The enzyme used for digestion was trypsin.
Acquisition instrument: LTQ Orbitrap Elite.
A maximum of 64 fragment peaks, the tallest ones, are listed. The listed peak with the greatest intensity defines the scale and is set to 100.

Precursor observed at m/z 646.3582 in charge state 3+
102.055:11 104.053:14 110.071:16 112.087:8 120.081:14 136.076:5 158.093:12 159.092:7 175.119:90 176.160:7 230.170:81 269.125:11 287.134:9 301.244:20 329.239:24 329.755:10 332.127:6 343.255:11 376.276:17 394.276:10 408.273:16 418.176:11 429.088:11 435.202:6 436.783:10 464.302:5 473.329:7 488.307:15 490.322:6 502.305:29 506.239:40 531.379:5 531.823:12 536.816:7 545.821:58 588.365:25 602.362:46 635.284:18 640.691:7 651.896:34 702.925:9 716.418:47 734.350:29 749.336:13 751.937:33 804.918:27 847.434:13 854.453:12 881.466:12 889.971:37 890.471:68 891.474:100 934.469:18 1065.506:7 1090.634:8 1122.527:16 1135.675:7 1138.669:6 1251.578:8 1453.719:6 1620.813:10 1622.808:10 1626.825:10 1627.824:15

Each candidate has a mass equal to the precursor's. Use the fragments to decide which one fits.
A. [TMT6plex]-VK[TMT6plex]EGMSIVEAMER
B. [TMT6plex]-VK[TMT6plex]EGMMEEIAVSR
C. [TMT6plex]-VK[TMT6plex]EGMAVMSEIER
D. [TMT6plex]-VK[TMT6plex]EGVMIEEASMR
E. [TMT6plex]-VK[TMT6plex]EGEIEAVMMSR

Option A. b and y ions matched: 21 for A, 10 for B, 10 for C, 8 for D and 8 for E.

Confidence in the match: near certain, 99%
Identified fragments: y_1 = 175.119; y_3 = 435.202; y_4 = 506.239; y_5 = 635.284; y_6 = 734.350; y_7 = 847.434; y_8 = 934.469; y_9 = 1065.506; y_10 = 1122.527; y_11 = 1251.578; y_12 2+ = 804.918; b_1 = 329.239; b_3 2+ = 408.273; b_4 2+ = 436.783; b_5 2+ = 502.305; b_6 = 1090.634; b_6 2+ = 545.821; b_7 2+ = 602.362; b_8 2+ = 651.896; b_9 2+ = 716.418; b_10 2+ = 751.937; y_1-NH3 = 158.093; y_2-NH3 = 287.134; y_3-NH3 = 418.176; b_6-H2O 2+ = 536.816; a_1 = 301.244; internal EAM = 332.127; imm. E = 102.055; imm. M = 104.053; imm. R-NH3 = 112.087; tag ion = 230.170